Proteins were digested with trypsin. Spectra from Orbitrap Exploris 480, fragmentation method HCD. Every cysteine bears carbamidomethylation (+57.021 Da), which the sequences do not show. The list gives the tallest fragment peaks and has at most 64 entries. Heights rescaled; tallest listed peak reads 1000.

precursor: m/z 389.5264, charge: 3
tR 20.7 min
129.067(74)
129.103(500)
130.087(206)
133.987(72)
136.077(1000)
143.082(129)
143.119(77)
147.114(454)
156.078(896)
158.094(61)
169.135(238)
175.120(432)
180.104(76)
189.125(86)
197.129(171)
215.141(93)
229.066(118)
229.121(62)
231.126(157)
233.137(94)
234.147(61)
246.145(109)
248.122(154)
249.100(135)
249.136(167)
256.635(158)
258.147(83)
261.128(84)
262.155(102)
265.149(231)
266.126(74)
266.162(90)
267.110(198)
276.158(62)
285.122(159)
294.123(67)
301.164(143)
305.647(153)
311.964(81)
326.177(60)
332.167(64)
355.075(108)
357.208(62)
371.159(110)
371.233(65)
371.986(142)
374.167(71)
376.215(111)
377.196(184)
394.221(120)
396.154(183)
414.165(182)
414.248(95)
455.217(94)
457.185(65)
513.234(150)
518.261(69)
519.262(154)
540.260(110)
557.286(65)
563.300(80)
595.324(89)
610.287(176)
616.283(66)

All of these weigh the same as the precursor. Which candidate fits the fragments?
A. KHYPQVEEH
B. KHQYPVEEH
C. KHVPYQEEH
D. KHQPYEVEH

KHQYPVEEH, labeled B.

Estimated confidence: firm
Peak annotations:
imm. Y 136.077
y1 156.078
b2-NH3 249.136
b2 266.162
y2-H2O 267.110
y2 285.122
y5++ 305.647
b3-H2O 376.215
b3-NH3 377.196
b3 394.221
y3-H2O 396.154
y3 414.165
int(PVEE) 455.217
y4 513.234
b4-NH3 540.260
b4 557.286
y5 610.287